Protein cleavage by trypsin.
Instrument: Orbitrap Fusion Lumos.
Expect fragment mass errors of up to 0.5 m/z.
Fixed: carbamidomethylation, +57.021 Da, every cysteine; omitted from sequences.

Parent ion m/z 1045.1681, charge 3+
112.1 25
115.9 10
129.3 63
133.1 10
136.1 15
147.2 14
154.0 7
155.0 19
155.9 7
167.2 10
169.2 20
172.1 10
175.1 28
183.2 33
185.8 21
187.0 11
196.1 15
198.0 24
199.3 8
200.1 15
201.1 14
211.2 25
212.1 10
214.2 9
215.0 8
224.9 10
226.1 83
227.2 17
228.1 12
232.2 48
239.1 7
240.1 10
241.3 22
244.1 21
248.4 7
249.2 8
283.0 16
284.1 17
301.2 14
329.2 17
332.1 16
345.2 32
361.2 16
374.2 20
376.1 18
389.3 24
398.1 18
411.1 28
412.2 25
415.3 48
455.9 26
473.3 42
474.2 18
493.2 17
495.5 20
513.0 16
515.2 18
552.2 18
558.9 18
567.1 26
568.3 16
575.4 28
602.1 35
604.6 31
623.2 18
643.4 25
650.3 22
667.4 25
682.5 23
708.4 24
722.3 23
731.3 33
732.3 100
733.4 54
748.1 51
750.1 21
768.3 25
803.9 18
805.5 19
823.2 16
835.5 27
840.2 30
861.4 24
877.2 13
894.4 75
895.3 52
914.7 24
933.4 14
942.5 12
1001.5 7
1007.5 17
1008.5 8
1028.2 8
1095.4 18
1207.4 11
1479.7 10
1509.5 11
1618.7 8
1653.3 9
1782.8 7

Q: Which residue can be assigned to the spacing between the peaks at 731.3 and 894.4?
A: Observed difference: 163.1. Matching residue: tyrosine (Y). Residue mass: 163.1.

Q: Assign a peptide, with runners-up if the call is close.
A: QDGKYFTQGNCVNLTEALSLYEEQLGR
P(correct): 0.99

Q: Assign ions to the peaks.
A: 136.1 immonium Y | 175.1 y1 | 214.2 y2-H2O | 226.1 b2-H2O | 232.2 y2 | 244.1 b2 | 283.0 b3-H2O | 284.1 b3-NH3 | 301.2 b3 | 345.2 y3 | 411.1 b4-H2O | 473.3 y4 | 474.2 y4 M+1 | 602.1 y5 | 604.6 y10 2+ | 650.3 b11 2+ | 722.3 b6-NH3 | 731.3 y6 | 823.2 b7-NH3 | 840.2 b7 | 894.4 y7 | 895.3 y7 M+1 | 1007.5 y8 | 1008.5 y8 M+1 | 1207.4 y10

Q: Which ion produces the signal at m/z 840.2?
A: m/z 840.2 is assigned as b7, that is, the first 7 residues (QDGKYFT), charge 1+.